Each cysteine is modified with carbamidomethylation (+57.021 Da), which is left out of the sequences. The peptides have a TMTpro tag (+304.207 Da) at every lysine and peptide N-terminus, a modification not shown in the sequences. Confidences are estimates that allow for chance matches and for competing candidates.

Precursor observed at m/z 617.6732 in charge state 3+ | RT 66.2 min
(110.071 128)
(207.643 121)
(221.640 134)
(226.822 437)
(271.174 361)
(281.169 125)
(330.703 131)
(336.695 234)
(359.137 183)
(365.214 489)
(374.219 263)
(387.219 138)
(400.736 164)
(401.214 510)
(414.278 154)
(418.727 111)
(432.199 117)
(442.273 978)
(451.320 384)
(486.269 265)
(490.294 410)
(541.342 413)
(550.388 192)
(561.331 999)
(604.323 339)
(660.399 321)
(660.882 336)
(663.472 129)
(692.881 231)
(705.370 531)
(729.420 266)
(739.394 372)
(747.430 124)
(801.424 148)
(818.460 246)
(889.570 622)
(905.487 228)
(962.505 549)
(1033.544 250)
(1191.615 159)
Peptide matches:
1. GQAVSAAGSLTGQMLR | very high
Mods: only the fixed ones
Explained intensity: 40%
Bond coverage: 8 of 15
From protein: Cell wall surface anchor family protein (Bd2439, Q6MKF5)
Position in protein: 479-494
Observed mass: 1849.998 Da
Stretches of unproven order: G1-Q2, S9-L10, G12-R16
Explained peaks: 271.17 [y2-NH3] | 401.21 [y7-NH3^2+] | 490.29 [b2] | 561.33 [b3] | 604.32 [y5] | 660.40 [b4] | 705.37 [y6] | 729.42 [b5-H2O] | 747.43 [b5] | 801.42 [y7-NH3] | 905.49 [y8] | 962.51 [y9] | 1191.62 [y12]

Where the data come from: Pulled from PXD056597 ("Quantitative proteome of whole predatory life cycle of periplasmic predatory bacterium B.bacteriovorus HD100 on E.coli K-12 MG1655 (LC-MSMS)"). Species: Bdellovibrio bacteriovorus HD100. Conditions of this sample: strain: HD100 and K-12 MG1655; material: cell pellet; genotype: wild type; medium: Ca/HEPES buffer. The proteins underwent trypsin digestion. For these measurements the instrument was Orbitrap Fusion Lumos.